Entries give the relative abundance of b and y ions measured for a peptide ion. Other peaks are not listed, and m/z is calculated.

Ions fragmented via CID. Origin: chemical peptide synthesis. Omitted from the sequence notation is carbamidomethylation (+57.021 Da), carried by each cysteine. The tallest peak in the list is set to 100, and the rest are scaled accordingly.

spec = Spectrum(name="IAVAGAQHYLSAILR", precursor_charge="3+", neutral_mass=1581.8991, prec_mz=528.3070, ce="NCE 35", msms={
    185.128: (15, "b2"),
    284.197: (10, "b3"),
    355.234: (7, "b4"),
    401.287: (1, "y3"),
    456.240: (3, "b9++"),
    472.324: (3, "y4"),
    486.785: (1, "y8++"),
    512.782: (6, "b10++"),
    550.814: (3, "y9++"),
    559.356: (11, "y5"),
    586.333: (7, "y10++"),
    614.844: (35, "y11++"),
    650.362: (42, "y12++"),
    672.440: (3, "y6"),
    699.896: (100, "y13++"),
    735.415: (42, "y14++")
})

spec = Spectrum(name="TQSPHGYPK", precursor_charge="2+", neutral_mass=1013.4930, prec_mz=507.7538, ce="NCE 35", msms={
    230.114: (41, "b2"),
    244.166: (12, "y2"),
    301.158: (3, "y5++"),
    317.146: (15, "b3"),
    349.685: (2, "y6++"),
    386.175: (2, "b7++"),
    393.201: (6, "y7++"),
    407.229: (4, "y3"),
    414.198: (5, "b4"),
    434.701: (3, "b8++"),
    457.230: (7, "y8++"),
    464.250: (18, "y4"),
    551.257: (8, "b5"),
    601.309: (10, "y5"),
    608.279: (3, "b6"),
    698.362: (41, "y6"),
    771.342: (21, "b7"),
    785.394: (100, "y7"),
    868.395: (4, "b8")
})

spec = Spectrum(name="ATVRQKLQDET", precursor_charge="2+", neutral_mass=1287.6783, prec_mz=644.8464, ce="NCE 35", msms={
    249.108: (1, "y2"),
    342.711: (1, "b6++"),
    364.135: (2, "y3"),
    399.253: (4, "b7++"),
    428.262: (17, "b4"),
    431.219: (2, "y7++"),
    463.283: (21, "b8++"),
    492.194: (9, "y4"),
    509.270: (8, "y8++"),
    520.796: (100, "b9++"),
    556.320: (17, "b5"),
    558.804: (7, "y9++"),
    585.317: (59, "b10++"),
    605.278: (18, "y5"),
    609.328: (8, "y10++"),
    684.415: (31, "b6"),
    733.373: (4, "y6"),
    797.499: (33, "b7"),
    861.431: (3, "y7"),
    925.558: (14, "b8"),
    1017.532: (3, "y8"),
    1040.585: (8, "b9")
})

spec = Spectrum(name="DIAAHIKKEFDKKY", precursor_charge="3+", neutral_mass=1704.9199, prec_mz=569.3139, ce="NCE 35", msms={
    182.081: (7, "y1"),
    229.118: (5, "b2"),
    254.629: (2, "b5++"),
    300.155: (3, "b3"),
    310.176: (5, "y2"),
    311.171: (1, "b6++"),
    371.193: (2, "b4"),
    438.271: (11, "y3"),
    439.266: (7, "b8++"),
    479.256: (34, "y7++"),
    503.788: (10, "b9++"),
    543.303: (3, "y8++"),
    553.298: (3, "y4"),
    577.322: (2, "b10++"),
    599.845: (3, "y9++"),
    621.336: (3, "b6"),
    634.835: (11, "b11++"),
    668.375: (14, "y10++"),
    698.883: (10, "b12++"),
    700.366: (4, "y5"),
    703.893: (22, "y11++"),
    739.412: (100, "y12++"),
    749.430: (55, "b7"),
    762.930: (30, "b13++"),
    795.954: (1, "y13++"),
    829.409: (3, "y6"),
    957.504: (5, "y7")
})

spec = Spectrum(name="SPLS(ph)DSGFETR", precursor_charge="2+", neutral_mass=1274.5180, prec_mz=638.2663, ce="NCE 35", msms={
    276.167: (32, "y2"),
    298.176: (11, "b3"),
    348.669: (1, "y6++"),
    405.209: (15, "y3"),
    406.183: (3, "y7++"),
    465.174: (5, "b4"),
    489.682: (3, "y8++"),
    546.224: (38, "y9++"),
    552.278: (21, "y4"),
    580.201: (100, "b5"),
    594.750: (14, "y10++"),
    609.299: (66, "y5"),
    667.233: (8, "b6"),
    696.331: (31, "y6"),
    724.255: (2, "b7"),
    811.358: (13, "y7"),
    871.323: (2, "b8"),
    978.356: (16, "y8"),
    1000.366: (5, "b9"),
    1091.441: (6, "y9"),
    1101.414: (4, "b10")
})

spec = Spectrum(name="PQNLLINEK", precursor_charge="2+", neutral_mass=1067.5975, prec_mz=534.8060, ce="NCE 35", msms={
    226.119: (36, "b2"),
    276.155: (7, "y2"),
    308.687: (1, "y5++"),
    340.162: (18, "b3"),
    365.229: (1, "y6++"),
    390.198: (35, "y3"),
    422.250: (3, "y7++"),
    453.246: (21, "b4"),
    486.280: (8, "y8++"),
    503.282: (37, "y4"),
    566.330: (16, "b5"),
    616.366: (42, "y5"),
    679.414: (19, "b6"),
    729.451: (24, "y6"),
    793.457: (4, "b7"),
    843.493: (100, "y7"),
    922.499: (5, "b8"),
    971.552: (13, "y8")
})

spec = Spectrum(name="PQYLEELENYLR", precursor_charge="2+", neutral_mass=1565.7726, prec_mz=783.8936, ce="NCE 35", msms={
    226.119: (12, "b2"),
    288.203: (6, "y2"),
    389.182: (33, "b3"),
    451.266: (12, "y3"),
    502.266: (18, "b4"),
    565.309: (38, "y4"),
    631.309: (25, "b5"),
    671.338: (3, "y10++"),
    694.352: (48, "y5"),
    735.367: (5, "y11++"),
    760.351: (24, "b6"),
    807.436: (44, "y6"),
    873.435: (18, "b7"),
    936.479: (62, "y7"),
    1002.478: (15, "b8"),
    1065.521: (81, "y8"),
    1116.521: (8, "b9"),
    1178.605: (54, "y9"),
    1279.584: (7, "b10"),
    1341.668: (100, "y10"),
    1392.668: (11, "b11"),
    1469.727: (2, "y11")
})

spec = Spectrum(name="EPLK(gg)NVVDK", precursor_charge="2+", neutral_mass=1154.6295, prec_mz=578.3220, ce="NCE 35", msms={
    227.103: (3, "b2"),
    262.140: (77, "y2"),
    340.187: (4, "b3"),
    361.208: (63, "y3"),
    398.222: (1, "b6++"),
    408.732: (21, "y6++"),
    460.277: (23, "y4"),
    465.274: (100, "y7++"),
    505.269: (4, "b8++"),
    513.801: (27, "y8++"),
    574.320: (4, "y5"),
    795.436: (1, "b6"),
    816.457: (33, "y6"),
    894.504: (10, "b7"),
    929.541: (12, "y7"),
    1009.531: (12, "b8")
})

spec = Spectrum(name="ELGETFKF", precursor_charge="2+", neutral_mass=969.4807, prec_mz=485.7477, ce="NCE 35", msms={
    166.086: (49, "y1"),
    243.134: (6, "b2"),
    294.181: (36, "y2"),
    364.684: (6, "y6++"),
    403.208: (13, "b7++"),
    421.226: (2, "y7++"),
    429.198: (3, "b4"),
    441.250: (30, "y3"),
    530.246: (1, "b5"),
    542.297: (100, "y4"),
    671.340: (3, "y5"),
    677.314: (4, "b6"),
    728.361: (32, "y6"),
    805.409: (15, "b7")
})

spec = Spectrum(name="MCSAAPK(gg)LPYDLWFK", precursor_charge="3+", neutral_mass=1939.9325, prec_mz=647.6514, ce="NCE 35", msms={
    292.078: (18, "b2"),
    294.181: (4, "y2"),
    379.110: (4, "b3"),
    430.691: (8, "b7++"),
    450.148: (6, "b4"),
    480.261: (3, "y3"),
    484.747: (61, "y7++"),
    487.233: (11, "b8++"),
    521.185: (33, "b5"),
    535.760: (3, "b9++"),
    541.289: (20, "y8++"),
    593.345: (6, "y4"),
    617.291: (2, "b10++"),
    618.237: (5, "b6"),
    662.358: (2, "y9++"),
    674.805: (2, "b11++"),
    708.372: (6, "y5"),
    710.885: (55, "y10++"),
    731.347: (2, "b12++"),
    746.403: (24, "y11++"),
    781.922: (12, "y12++"),
    824.387: (2, "b13++"),
    825.438: (49, "y13++"),
    860.375: (6, "b7"),
    871.435: (6, "y6"),
    897.921: (4, "b14++"),
    905.453: (24, "y14++"),
    968.488: (100, "y7"),
    973.459: (20, "b8"),
    1081.572: (13, "y8")
})

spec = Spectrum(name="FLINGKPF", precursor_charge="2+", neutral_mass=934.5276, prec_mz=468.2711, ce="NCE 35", msms={
    166.086: (7, "y1"),
    261.160: (55, "b2"),
    263.139: (22, "y2"),
    337.205: (2, "b6++"),
    338.195: (14, "y6++"),
    374.244: (15, "b3"),
    385.732: (7, "b7++"),
    391.234: (4, "y3"),
    394.737: (5, "y7++"),
    448.255: (17, "y4"),
    488.287: (5, "b4"),
    545.308: (2, "b5"),
    562.298: (43, "y5"),
    673.403: (8, "b6"),
    675.382: (100, "y6"),
    770.456: (3, "b7"),
    788.466: (3, "y7")
})

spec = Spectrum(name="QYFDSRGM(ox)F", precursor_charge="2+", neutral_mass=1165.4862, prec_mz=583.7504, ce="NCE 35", msms={
    166.086: (9, "y1"),
    292.129: (24, "b2"),
    313.122: (6, "y2"),
    364.655: (2, "y6++"),
    370.143: (24, "y3"),
    399.182: (2, "b6++"),
    427.693: (2, "b7++"),
    438.189: (100, "y7++"),
    439.198: (10, "b3"),
    501.211: (34, "b8++"),
    519.721: (7, "y8++"),
    526.244: (51, "y4"),
    554.225: (14, "b4"),
    613.276: (92, "y5"),
    641.257: (2, "b5"),
    728.303: (97, "y6"),
    797.358: (7, "b6"),
    854.379: (3, "b7"),
    875.372: (81, "y7"),
    1038.435: (4, "y8")
})